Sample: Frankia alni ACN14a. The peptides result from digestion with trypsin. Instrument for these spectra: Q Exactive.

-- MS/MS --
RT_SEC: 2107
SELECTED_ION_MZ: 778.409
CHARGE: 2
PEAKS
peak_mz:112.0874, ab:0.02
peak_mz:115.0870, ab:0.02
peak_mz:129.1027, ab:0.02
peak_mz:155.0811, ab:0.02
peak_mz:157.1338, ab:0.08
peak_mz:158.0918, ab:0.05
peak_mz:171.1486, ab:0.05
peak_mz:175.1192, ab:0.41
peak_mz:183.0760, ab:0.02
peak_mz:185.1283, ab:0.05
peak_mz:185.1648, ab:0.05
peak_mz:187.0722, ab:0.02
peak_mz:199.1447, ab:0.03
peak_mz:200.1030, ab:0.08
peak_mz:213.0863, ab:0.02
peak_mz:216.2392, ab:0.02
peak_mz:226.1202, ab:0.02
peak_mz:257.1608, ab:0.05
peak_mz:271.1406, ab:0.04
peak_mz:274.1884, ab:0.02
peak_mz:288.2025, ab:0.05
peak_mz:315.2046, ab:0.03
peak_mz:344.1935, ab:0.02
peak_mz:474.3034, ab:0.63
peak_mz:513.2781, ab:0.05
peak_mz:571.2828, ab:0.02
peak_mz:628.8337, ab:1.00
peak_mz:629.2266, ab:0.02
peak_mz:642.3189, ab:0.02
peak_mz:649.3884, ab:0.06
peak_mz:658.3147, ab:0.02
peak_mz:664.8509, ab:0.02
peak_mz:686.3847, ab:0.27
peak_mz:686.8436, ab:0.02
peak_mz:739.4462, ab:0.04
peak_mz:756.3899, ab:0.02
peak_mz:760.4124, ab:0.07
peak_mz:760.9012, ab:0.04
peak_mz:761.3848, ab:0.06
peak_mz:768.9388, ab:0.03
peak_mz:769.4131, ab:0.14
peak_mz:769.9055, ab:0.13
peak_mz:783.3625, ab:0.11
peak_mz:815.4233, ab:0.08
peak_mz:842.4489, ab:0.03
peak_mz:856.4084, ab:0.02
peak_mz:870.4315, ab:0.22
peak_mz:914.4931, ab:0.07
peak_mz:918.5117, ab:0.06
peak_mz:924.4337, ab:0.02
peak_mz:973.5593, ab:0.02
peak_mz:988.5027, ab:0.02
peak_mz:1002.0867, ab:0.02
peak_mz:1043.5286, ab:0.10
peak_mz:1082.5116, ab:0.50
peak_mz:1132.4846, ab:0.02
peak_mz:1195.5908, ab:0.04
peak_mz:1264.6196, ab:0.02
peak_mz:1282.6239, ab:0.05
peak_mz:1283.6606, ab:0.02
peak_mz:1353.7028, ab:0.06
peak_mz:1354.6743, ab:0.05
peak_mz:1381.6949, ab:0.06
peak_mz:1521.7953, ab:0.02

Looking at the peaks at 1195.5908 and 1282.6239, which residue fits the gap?
The match is serine (S): gap 87.0331, residue mass 87.0320.

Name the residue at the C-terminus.
Arginine, i.e. R.

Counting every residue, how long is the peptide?
It has 14 residues.

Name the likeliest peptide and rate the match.
ALDGREVEPDLSVR 0.99

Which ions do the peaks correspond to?
y11²⁺ 628.8337 | y4 474.3034 | b10 1082.5116 | y1 175.1192 | y6 686.3847 | b8 870.4315 | y9 1043.5286 | a2 157.1338 | y7 815.4233 | y8 914.4931 | a13 1353.7028 | b13 1381.6949 | b12 1282.6239 | y2-NH3 257.1608 | b5 513.2781 | b2 185.1283 | y1-NH3 158.0918 | b11 1195.5908 | b6 642.3189 | y3-NH3 344.1935 | immonium R-NH3 112.0874 | b12-H2O 1264.6196 | internal PD 213.0863 | y2 274.1884

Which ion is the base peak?
m/z: 628.8337 | Ion: y11²⁺ | Description: the last 11 residues (GREVEPDLSVR), charge 2+